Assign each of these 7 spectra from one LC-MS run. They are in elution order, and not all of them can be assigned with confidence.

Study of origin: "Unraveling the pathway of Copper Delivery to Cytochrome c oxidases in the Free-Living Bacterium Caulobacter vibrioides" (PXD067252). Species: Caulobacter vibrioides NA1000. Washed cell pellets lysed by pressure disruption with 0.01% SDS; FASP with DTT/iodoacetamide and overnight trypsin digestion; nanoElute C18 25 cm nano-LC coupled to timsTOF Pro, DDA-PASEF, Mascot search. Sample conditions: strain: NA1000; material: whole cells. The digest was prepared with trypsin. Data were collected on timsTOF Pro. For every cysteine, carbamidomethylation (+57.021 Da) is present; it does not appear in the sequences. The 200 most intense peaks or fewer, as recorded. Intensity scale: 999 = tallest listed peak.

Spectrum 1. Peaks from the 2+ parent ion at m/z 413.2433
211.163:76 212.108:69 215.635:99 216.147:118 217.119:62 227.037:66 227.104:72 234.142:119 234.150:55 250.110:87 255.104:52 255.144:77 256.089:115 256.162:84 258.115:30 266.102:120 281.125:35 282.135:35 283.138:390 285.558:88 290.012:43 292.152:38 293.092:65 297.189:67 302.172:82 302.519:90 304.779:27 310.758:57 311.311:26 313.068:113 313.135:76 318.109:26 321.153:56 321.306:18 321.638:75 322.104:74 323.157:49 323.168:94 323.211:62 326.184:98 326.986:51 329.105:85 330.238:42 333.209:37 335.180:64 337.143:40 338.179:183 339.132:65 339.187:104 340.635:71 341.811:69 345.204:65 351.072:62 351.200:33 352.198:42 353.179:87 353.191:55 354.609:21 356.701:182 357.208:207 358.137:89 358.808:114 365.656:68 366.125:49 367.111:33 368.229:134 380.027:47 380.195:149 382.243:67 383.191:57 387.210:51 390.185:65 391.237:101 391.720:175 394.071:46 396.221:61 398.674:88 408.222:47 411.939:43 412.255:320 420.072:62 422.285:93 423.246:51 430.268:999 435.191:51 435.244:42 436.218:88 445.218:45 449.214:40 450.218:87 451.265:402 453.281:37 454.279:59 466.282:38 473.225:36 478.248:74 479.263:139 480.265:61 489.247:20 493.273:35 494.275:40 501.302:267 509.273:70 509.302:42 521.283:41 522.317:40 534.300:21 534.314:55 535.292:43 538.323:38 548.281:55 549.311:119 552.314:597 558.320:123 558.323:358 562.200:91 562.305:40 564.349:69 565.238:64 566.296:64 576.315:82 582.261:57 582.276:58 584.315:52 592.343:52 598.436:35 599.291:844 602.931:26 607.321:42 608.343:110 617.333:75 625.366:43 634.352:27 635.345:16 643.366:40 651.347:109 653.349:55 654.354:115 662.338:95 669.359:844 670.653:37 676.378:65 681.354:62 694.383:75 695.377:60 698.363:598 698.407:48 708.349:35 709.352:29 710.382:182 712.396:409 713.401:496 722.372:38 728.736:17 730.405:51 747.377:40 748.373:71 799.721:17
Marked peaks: 234.142 (y2 +SK) | 333.209 (y3 +V) | 430.268 (y4 +P) | 215.635 (y4++) | 501.302 (y5 +A) | 558.323 (y6 +G) | 712.396 (y8 +AT[Dehydrated]) | 356.701 (y8++) | 396.221 (b5) | 493.273 (b6 +P) | 592.343 (b7 +V) | 217.119 (y2-NH3) | 412.255 (y4-H2O) | 694.383 (y8-H2O) | 695.377 (y8-NH3) | 368.229 (a5) | 564.349 (a7)
Ranking:
1. LAT[Dehydrated]GAPVSK, probability 90%

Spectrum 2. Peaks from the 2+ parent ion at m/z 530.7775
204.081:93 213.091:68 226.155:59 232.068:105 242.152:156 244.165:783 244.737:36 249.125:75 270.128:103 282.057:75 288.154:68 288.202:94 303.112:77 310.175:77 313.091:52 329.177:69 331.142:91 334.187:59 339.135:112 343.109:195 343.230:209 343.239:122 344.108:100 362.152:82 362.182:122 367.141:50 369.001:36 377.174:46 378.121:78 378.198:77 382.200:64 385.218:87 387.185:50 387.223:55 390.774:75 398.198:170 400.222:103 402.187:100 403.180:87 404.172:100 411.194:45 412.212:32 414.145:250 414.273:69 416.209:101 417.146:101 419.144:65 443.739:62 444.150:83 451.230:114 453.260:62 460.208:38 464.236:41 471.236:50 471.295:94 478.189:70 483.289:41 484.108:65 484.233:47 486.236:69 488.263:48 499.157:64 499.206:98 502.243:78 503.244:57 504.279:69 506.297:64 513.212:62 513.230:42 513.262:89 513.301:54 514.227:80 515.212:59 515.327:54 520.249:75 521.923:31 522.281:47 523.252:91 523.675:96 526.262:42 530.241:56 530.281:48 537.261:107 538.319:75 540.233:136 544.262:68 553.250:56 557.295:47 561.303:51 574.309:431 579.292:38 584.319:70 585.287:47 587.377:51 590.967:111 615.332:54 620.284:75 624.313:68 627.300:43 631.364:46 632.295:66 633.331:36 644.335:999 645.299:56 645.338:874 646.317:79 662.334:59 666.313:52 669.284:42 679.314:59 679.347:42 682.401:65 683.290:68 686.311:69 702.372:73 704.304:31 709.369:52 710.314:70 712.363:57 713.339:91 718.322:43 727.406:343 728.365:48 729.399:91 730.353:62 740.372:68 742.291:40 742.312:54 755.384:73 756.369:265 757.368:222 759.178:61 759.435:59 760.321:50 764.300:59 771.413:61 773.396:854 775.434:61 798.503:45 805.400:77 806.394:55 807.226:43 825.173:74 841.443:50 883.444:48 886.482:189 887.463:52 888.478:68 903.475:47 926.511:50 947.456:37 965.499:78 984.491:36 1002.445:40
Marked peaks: 244.165 (y2 +PK) | 343.230 (y3 +V) | 414.273 (y4 +A) | 574.309 (y5 +C) | 773.396 (y7 +QA) | 886.482 (y8 +L) | 443.739 (y8++) | 288.154 (b3 +SSL) | 416.209 (b4 +Q) | 718.322 (b7 +ACA) | 226.155 (y2-H2O) | 756.369 (y7-NH3) | 398.198 (b4-H2O) | 303.112 (int. ACA) | 331.142 (int. CAV) | 400.222 (int. SLQA) | 757.368 (y7-NH3 iso1)
Ranking:
1. SSLQACAVPK, probability 99%

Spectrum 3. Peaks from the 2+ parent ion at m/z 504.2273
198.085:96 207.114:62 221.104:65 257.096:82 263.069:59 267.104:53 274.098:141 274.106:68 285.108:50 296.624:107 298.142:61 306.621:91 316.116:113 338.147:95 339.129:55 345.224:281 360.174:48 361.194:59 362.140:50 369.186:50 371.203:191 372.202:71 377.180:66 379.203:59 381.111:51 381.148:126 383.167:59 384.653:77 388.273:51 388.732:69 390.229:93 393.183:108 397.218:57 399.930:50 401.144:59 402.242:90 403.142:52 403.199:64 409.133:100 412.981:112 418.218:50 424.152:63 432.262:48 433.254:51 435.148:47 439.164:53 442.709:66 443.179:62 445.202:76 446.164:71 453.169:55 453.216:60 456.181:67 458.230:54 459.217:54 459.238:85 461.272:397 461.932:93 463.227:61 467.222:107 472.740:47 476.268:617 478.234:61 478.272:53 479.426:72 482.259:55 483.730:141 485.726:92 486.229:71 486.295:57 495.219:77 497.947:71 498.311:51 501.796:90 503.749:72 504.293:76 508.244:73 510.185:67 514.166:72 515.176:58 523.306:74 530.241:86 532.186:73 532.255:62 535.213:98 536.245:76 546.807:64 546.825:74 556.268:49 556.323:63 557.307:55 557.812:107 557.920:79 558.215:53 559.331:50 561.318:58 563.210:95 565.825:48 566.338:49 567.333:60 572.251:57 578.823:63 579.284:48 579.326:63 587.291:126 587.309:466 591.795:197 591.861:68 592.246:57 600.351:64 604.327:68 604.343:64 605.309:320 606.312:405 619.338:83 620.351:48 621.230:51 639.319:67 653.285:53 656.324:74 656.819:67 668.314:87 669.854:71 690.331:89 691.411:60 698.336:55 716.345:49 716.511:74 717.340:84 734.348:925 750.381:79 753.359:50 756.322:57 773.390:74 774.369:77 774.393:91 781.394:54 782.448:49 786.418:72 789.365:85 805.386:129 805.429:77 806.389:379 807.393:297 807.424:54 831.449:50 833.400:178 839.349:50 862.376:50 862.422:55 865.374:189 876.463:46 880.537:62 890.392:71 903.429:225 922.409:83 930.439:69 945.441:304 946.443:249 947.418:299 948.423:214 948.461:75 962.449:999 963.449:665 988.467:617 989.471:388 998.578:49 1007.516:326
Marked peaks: 345.224 (y3 +LGR) | 476.268 (y4 +M) | 605.309 (y5 +E) | 734.348 (y6 +E) | 805.386 (y7 +A) | 403.199 (y7++) | 274.106 (b3 +SN[Deamidated]A) | 403.142 (b4 +E) | 532.186 (b5 +E) | 459.238 (y4-NH3) | 587.291 (y5-H2O) | 716.345 (y6-H2O) | 495.219 (precursor-H2O++)
Ranking:
1. SN[Deamidated]AEEMLGR, probability 98%

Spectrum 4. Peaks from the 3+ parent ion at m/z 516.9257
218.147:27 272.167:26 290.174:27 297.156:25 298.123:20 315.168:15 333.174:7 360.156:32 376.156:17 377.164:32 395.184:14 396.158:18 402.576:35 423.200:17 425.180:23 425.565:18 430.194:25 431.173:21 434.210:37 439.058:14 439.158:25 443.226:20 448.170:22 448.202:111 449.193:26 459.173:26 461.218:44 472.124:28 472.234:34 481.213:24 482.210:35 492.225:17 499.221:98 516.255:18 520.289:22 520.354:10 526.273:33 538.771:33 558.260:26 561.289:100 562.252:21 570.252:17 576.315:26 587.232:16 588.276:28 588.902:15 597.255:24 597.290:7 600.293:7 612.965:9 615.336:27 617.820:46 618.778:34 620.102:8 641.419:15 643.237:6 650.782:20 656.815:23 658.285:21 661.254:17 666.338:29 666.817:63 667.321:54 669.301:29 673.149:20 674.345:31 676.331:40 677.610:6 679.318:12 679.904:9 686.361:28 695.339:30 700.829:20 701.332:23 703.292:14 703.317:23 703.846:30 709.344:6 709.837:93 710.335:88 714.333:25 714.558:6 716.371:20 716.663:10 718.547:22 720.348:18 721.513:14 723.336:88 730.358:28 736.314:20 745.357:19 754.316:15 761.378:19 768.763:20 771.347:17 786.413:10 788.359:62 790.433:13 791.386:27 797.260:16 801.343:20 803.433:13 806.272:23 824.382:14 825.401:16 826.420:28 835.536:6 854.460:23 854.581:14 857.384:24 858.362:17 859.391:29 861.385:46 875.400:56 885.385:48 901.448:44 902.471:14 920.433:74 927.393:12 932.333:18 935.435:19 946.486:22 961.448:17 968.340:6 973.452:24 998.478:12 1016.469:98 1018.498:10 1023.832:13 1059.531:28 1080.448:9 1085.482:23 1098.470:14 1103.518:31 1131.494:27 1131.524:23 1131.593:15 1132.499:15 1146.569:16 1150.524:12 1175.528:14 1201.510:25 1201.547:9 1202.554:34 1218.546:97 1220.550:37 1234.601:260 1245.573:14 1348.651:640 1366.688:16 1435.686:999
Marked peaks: 218.147 (y2 +AK) | 333.174 (y3 +D) | 448.202 (y4 +D) | 561.289 (y5 +I) | 920.433 (y8 +PFD) | 538.771 (y9++ +R) | 1234.601 (y11 +GT) | 1348.651 (y12 +N) | 1435.686 (y13 +S) | 315.168 (b3 +LSN) | 430.194 (y4-H2O) | 431.173 (y4-NH3) | 709.344 (y13-H2O++) | 709.837 (y13-NH3++) | 297.156 (b3-H2O) | 600.293 (b11-NH3++) | 360.156 (int. PFD) | 459.173 (int. DIDD) | 516.255 (int. RPFD) | 703.292 (int. PFDIDD) | 710.335 (y13-NH3++ iso1)
Ranking:
1. LSNGTRPFDIDDAK, probability 99%

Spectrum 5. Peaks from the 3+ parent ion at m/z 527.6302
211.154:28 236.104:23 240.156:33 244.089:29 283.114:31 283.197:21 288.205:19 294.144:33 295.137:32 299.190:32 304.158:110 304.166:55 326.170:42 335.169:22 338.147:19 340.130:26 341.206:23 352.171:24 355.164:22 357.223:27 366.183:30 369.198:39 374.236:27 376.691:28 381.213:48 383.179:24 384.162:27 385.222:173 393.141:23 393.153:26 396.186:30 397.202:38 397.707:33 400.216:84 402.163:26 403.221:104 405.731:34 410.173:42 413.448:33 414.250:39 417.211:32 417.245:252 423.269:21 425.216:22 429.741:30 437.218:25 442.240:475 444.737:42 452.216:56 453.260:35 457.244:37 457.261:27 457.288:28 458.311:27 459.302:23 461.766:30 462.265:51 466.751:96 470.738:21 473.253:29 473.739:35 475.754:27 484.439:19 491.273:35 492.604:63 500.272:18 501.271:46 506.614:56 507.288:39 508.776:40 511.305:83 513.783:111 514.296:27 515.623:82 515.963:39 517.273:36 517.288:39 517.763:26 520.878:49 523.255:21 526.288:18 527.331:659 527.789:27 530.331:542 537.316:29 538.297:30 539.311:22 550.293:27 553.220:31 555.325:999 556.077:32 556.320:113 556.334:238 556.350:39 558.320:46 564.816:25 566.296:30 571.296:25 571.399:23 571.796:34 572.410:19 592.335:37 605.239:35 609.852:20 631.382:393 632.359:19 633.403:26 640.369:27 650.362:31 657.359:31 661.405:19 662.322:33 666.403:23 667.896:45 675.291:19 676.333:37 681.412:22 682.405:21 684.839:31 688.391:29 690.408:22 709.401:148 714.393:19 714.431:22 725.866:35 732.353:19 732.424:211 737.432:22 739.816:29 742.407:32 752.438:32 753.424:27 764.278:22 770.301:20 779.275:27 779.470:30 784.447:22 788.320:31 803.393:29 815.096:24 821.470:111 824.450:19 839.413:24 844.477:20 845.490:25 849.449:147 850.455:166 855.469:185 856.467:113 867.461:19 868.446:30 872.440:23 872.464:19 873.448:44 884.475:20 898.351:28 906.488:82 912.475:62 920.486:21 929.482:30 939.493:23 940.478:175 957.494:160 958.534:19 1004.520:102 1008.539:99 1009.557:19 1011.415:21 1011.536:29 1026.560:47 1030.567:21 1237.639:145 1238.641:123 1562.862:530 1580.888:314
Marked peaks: 304.158 (y2 +ER) | 417.245 (y3 +L) | 530.331 (y4 +L) | 631.382 (y5 +T) | 732.424 (y6 +T) | 1026.560 (y9 +PT[Dehydrated]N) | 513.783 (y9++) | 385.222 (b3 +RVE) | 442.240 (b4 +G) | 555.325 (b5 +L) | 849.449 (b8 +PT[Dehydrated]N) | 475.754 (b9++ +T) | 400.216 (y3-NH3) | 912.475 (y8-NH3) | 1008.539 (y9-H2O) | 425.216 (b4-NH3) | 537.316 (b5-H2O) | 538.297 (b5-NH3) | 466.751 (b9-H2O++) | 517.273 (b10-H2O++) | 517.763 (b10-NH3++) | 357.223 (a3) | 527.331 (a5) | 396.186 (int. PT[Dehydrated]NT)
Ranking:
1. RVEGLPT[Dehydrated]NTTLLER, probability 90%

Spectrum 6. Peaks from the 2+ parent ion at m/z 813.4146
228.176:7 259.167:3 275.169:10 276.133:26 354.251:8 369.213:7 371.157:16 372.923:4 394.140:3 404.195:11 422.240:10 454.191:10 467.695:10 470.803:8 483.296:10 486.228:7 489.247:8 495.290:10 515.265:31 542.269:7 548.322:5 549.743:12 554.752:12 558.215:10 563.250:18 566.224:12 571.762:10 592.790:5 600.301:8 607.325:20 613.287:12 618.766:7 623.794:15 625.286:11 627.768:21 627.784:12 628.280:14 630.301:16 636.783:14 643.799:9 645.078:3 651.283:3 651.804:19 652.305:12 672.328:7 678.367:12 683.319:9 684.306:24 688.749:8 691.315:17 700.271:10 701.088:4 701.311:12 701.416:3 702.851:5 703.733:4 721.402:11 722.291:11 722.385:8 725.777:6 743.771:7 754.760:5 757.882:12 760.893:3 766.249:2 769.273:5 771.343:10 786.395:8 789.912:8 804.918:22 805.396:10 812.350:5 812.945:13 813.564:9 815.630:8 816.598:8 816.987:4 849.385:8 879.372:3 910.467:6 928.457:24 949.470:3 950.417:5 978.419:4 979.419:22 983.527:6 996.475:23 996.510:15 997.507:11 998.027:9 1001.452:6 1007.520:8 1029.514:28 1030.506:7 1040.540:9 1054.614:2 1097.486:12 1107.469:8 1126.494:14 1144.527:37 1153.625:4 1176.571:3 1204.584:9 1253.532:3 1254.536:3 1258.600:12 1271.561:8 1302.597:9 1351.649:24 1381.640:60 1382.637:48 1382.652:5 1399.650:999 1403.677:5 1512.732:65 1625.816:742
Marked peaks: 275.169 (y2 +QK) | 422.240 (y3 +F) | 607.325 (y5 +NA) | 678.367 (y6 +A) | 928.457 (y8 +E[Cation:Na]V) | 1029.514 (y9 +T) | 515.265 (y9++) | 1144.527 (y10 +D) | 1302.597 (y12 +GT) | 651.804 (y12++) | 1399.650 (y13 +P) | 1512.732 (y14 +L) | 849.385 (b8) | 1204.584 (b12) | 1351.649 (b13 +F) | 1126.494 (y10-H2O) | 1381.640 (y13-H2O) | 691.315 (y13-H2O++) | 1625.816 (precursor) | 276.133 (int. FQ) | 369.213 (int. LPGT) | 371.157 (int. PGTD) | 404.195 (int. ANAF) | 652.305 (y12++ iso1) | 1382.637 (y13-H2O iso1) | 1382.652 (y13-H2O iso1)
Ranking:
1. ILPGTDTEVANAFQK and a sodium ion in place of a proton (+21.982 Da), position not fixed by the fragments, probability 90%

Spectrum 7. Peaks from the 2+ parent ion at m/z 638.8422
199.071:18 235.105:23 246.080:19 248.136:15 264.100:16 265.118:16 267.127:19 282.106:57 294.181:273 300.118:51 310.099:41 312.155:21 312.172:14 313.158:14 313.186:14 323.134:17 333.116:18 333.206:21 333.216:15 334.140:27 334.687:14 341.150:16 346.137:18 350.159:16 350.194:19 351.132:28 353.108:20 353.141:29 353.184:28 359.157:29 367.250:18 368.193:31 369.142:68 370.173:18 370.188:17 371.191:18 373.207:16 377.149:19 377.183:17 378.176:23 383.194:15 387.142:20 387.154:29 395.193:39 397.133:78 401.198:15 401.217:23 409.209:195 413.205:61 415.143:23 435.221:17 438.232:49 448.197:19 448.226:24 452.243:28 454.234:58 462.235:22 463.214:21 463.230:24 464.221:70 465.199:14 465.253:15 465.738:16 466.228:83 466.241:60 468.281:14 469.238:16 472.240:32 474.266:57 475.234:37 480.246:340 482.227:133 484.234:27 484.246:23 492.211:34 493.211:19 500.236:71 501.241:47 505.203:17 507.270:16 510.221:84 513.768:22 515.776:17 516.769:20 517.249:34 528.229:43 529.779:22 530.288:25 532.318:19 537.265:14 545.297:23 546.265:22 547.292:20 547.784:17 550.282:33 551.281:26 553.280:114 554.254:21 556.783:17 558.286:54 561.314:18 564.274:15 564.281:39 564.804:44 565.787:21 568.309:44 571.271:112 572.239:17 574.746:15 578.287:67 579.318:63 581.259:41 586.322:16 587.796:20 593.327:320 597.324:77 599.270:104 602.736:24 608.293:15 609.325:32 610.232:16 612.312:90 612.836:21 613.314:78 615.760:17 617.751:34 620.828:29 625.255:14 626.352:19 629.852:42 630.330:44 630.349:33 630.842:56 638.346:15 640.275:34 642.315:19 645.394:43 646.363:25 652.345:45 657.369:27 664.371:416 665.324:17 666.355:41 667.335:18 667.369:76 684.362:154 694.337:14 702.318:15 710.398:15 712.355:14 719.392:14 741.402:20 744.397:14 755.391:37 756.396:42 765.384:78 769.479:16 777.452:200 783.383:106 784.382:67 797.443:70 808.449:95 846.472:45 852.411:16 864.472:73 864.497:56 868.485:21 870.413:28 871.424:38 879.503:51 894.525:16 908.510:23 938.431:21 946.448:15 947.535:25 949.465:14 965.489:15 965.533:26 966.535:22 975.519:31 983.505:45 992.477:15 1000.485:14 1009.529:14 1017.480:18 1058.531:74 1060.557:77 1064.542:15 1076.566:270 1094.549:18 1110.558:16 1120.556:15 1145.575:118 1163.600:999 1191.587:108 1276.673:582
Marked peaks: 294.181 (y2 +FK) | 409.209 (y3 +D) | 480.246 (y4 +A) | 593.327 (y5 +L) | 664.371 (y6 +A) | 777.452 (y7 +L) | 965.533 (y9 +TS) | 1076.566 (y10 +E[Dehydrated]) | 1163.600 (y11 +S) | 312.155 (b3 +ISE[Dehydrated]) | 413.205 (b4 +T) | 500.236 (b5 +S) | 684.362 (b7 +LA) | 797.443 (b8 +L) | 868.485 (b9 +A) | 983.505 (b10 +D) | 462.235 (y4-H2O) | 463.214 (y4-NH3) | 646.363 (y6-H2O) | 846.472 (y8-H2O) | 474.266 (y9-H2O++) | 529.779 (y10-H2O++) | 1145.575 (y11-H2O) | 395.193 (b4-H2O) | 482.227 (b5-H2O) | 666.355 (b7-H2O) | 965.489 (b10-H2O) | 472.240 (a5) | 630.330 (precursor-NH3++) | 199.071 (int. SE[Dehydrated]) | 300.118 (int. SE[Dehydrated]T) | 334.140 (int. ADF) | 371.191 (int. ALAD) | 373.207 (int. TSLA) | 387.154 (int. SE[Dehydrated]TS) | 501.241 (b5 iso1) | 966.535 (y9 iso1)
Ranking:
1. ISE[Dehydrated]TSLALADFK, probability 40%
2. ISET[Dehydrated]SLALADFK, probability 30%
3. IS[Dehydrated]ETSLALADFK, probability 20%